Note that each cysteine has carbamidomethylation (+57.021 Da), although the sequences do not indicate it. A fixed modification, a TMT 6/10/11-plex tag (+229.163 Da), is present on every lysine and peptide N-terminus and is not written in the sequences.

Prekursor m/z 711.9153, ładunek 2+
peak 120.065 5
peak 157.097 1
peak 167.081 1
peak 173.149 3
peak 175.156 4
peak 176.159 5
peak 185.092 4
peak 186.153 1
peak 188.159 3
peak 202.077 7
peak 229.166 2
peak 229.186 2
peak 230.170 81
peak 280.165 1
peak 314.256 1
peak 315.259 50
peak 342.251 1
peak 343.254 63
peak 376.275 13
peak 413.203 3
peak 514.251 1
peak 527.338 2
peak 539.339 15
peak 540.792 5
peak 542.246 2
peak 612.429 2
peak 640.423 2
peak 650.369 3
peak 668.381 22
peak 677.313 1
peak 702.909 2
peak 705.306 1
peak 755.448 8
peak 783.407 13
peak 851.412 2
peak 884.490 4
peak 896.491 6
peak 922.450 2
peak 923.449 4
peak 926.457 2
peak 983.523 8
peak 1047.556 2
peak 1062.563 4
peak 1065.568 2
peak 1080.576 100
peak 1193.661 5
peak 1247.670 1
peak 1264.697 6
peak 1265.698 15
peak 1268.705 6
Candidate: IPSIDEYK
Match probability: 99%
Monoisotopic mass: 1421.8172 Da | Mass error: -0.8 ppm | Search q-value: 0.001 | Observed mass: 1421.816 Da | Order not shown by the fragments: none
Annotation: y1 (376.275) | y2 (539.339) | y3 (668.381) | y4 (783.407) | y5 (896.491) | y6 (983.523) | y7 (1080.576) | y7(2+) (540.792) | b1 (343.254) | b3 (527.338) | b4 (640.423) | b5 (755.448) | b6 (884.490) | b7 (1047.556) | y3-H2O (650.369) | y7-H2O (1062.563) | a1 (315.259) | a4 (612.429) | parent-H2O(2+) (702.909) | int(PS-CO) (157.097) | int(PS-H2O) (167.081) | int(PS) (185.092) | int(PSID) (413.203) | int(PSIDE) (542.246) | int(PSIDEY) (705.306) | whole tag (230.170)

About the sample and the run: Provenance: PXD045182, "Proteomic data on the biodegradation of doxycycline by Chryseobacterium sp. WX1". The sample originates from Chryseobacterium sp. P567. Sample details: strain: WX1; material: cells; time: 24 h; medium: doxycycline degradation medium. Protease: trypsin. Run on Orbitrap Exploris 480, fragmented with HCD.